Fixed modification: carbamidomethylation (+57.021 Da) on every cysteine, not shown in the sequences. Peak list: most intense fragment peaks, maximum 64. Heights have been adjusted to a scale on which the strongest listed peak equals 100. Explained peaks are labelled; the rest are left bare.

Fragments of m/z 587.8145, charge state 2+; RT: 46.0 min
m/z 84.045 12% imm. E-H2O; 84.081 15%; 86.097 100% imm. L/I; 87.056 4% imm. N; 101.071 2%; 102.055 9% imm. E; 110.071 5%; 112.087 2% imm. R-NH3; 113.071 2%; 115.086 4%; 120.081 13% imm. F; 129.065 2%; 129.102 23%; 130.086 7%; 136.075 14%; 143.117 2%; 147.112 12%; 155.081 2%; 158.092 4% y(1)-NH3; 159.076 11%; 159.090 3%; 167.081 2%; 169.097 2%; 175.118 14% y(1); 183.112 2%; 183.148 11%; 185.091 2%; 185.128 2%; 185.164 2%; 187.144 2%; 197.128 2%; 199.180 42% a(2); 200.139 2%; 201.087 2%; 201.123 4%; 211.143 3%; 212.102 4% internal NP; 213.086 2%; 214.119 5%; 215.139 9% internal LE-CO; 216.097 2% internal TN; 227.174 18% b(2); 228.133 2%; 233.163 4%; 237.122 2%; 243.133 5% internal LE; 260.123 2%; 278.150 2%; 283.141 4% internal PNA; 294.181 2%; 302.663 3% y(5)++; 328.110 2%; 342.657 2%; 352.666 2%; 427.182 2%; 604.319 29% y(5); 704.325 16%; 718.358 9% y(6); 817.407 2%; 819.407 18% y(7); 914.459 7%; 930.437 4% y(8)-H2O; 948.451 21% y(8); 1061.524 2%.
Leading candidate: LLETNPNAFR (confident)
PTMs: none
Elemental formula: C52H83N15O16
Calculated monoisotopic mass: 1173.6142 Da
Mass error: +0.2 ppm
Explained intensity: 62%
Bond coverage: 5 of 9
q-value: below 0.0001
From protein: CobN/magnesium chelatase domain-containing protein (PANT1444_LOCUS16358, A0A7S0F2E2)
Taxon: Phaeocystis antarctica
Observed mass: 1173.614 Da

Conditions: Source organism: Phaeocystis antarctica. The peptides come from proteins digested with trypsin. Mass spectrometer: Q Exactive.